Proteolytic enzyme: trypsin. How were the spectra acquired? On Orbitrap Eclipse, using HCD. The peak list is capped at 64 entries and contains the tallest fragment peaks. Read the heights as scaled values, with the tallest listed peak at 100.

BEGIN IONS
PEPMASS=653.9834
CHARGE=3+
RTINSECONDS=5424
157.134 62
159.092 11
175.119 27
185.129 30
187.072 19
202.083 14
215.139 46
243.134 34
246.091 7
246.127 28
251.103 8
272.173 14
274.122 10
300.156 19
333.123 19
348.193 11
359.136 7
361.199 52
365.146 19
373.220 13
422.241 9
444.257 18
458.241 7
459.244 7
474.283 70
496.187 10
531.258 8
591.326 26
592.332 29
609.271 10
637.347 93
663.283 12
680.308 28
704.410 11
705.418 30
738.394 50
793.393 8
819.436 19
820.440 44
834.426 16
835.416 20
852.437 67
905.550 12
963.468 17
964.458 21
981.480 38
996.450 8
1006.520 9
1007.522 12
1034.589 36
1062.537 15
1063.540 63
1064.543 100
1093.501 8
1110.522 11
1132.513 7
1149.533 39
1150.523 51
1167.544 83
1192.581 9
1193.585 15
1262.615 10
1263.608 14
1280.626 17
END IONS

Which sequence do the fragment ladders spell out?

The precursor at m/z 653.9834 with charge 3+ has a neutral mass of 1958.928 Da.

Stepping through the y ions from the C-terminus, beginning from water plus a proton (19.018):
y1 175.119: +156.101 = R
y2 361.199: +186.080 = W
y3 474.283: +113.084 = L/I
y4 637.347: +163.064 = Y
y5 738.394: +101.047 = T
y6 852.437: +114.043 = N
y7 981.480: +129.043 = E
y8 1110.522: +129.042 = E
y9 1167.544: +57.022 = G
y10 1280.626: +113.082 = L/I
Last y -> MH+ (whole peptide): 679.31 = a gap, left open

b ladder, starting at 1.007 for a proton, read from the N-terminus:
b2 185.129: +184.122 = tentatively A + L/I, order unknown
b3 348.193: +163.064 = Y
b ion 680.308: +332.115 = a gap, left open
b ion 793.393: +113.085 = L/I

Result: <gap 184.122>Y<gap 332.115>LGEENTYLWR, incomplete where a mass is shown. Leu and Ile weigh the same, so both are written L.

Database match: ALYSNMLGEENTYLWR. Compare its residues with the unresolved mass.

Gap 184.122 -> AL (184.121)
Gap 332.115 -> SNM (332.115)
Peptide mass: 1958.920 Da (calculated).

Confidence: 0.99
Matched peaks: 637.347 (y4) | 1167.544 (y9) | 474.283 (y3) | 852.437 (y6) | 157.134 (a2) | 361.199 (y2) | 1150.523 (y9-NH3) | 738.394 (y5) | 1149.533 (y9-H2O) | 981.480 (y7) | 185.129 (b2) | 680.308 (b6) | 175.119 (y1) | 964.458 (y7-NH3) | 835.416 (y6-NH3) | 187.072 (int. GE) | 333.123 (int. SNM) | 365.146 (int. YSN) | 1280.626 (y10) | 963.468 (y7-H2O) | 834.426 (y6-H2O) | 1263.608 (y10-NH3) | 202.083 (int. SN) | 663.283 (b6-NH3) | 1110.522 (y8) | 159.092 (Imm-W) | 348.193 (b3) | 496.187 (int. YSNM) | 1262.615 (y10-H2O) | 793.393 (b7) | 251.103 (int. YS) | 531.258 (b5-H2O) | 1093.501 (y8-NH3) | 246.091 (int. NM)
Probably co-isolated: LEGWDLFATPR/2 at m/z 652.84, with 243.134 (b2) | 272.173 (y2) | 300.156 (b3) | 373.220 (y3) | 444.257 (y4) | 591.326 (y5) | 704.410 (y6) | 819.436 (y7) | 1062.537 (y9)